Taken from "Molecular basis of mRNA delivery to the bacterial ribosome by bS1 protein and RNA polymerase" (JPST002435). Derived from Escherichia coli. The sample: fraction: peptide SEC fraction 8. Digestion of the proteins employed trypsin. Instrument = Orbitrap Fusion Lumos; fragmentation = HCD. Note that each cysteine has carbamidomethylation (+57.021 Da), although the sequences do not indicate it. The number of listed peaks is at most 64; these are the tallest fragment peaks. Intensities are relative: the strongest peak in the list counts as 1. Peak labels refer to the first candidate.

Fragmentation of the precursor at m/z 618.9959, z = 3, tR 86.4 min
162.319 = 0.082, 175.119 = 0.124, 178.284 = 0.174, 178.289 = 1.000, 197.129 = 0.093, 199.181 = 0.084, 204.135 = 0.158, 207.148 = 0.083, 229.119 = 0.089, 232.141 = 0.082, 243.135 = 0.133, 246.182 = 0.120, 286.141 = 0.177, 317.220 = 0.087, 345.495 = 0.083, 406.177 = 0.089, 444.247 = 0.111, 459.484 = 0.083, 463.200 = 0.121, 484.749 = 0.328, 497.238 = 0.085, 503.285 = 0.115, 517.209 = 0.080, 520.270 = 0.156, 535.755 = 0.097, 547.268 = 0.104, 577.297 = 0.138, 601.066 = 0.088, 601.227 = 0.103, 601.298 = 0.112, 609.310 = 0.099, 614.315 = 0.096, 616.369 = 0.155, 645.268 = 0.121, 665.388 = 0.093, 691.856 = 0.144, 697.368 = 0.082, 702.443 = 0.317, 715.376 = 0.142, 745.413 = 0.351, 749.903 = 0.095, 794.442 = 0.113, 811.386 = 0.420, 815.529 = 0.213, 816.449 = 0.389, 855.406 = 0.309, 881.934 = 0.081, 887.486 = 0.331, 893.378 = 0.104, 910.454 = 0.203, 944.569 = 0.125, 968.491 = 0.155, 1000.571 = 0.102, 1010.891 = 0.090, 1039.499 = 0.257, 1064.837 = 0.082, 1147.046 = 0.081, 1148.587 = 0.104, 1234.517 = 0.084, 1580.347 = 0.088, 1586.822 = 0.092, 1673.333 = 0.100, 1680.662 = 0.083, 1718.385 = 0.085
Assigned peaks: 204.14: y2 +GK, 317.22: y3 +L, 503.29: y5 +DA, 616.37: y6 +L, 745.41: y7 +E, 816.45: y8 +A, 887.49: y9 +A, 444.25: y9²⁺, 1000.57: y10 +L, 749.90: y15²⁺, 286.14: b3 +ADV, 517.21: b5 +AC, 645.27: b7 +AG, 855.41: b9 +PL, 968.49: b10 +L
Best match: ADVACAGPLLAAELDALGK
Estimated confidence: 99%
Formula: C80H135N21O27S
Calculated mass: 1853.9557 Da
Precursor mass error: +5.5 ppm
Bond coverage: 12 of 18
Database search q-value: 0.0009
Organism: Escherichia coli
Residues the ladder does not order: A1-V3, A6-G7, P8-L9, D15-A16, G18-K19